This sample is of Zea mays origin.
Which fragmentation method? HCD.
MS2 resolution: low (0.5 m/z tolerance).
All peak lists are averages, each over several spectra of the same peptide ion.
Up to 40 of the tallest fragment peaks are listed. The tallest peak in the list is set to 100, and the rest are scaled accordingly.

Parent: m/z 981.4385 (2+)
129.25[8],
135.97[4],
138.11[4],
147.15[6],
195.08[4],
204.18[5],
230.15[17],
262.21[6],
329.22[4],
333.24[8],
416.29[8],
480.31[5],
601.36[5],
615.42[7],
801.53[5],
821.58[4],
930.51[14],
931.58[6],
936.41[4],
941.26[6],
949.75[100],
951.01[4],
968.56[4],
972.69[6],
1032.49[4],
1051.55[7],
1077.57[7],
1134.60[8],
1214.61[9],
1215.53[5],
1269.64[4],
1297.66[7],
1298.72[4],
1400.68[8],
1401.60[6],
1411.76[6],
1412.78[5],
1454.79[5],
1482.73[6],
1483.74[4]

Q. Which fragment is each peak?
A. 129.25 -> y1-H2O; 147.15 -> y1; 262.21 -> y2; 333.24 -> y3; 480.31 -> y4; 615.42 -> b5; 801.53 -> b6; 930.51 -> b7; 931.58 -> b7 iso1; 972.69 -> prec-H2O^2; 1032.49 -> y9; 1077.57 -> b8; 1134.60 -> b9; 1269.64 -> a10; 1297.66 -> b10; 1298.72 -> b10 iso1; 1411.76 -> b11; 1412.78 -> b11 iso1; 1454.79 -> a12; 1482.73 -> b12; 1483.74 -> b12 iso1

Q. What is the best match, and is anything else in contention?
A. IRESEWEFGYNAM[Oxidation]ADK
Match probability: 0.99

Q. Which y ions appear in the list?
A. y1, y2, y3, y4 and y9.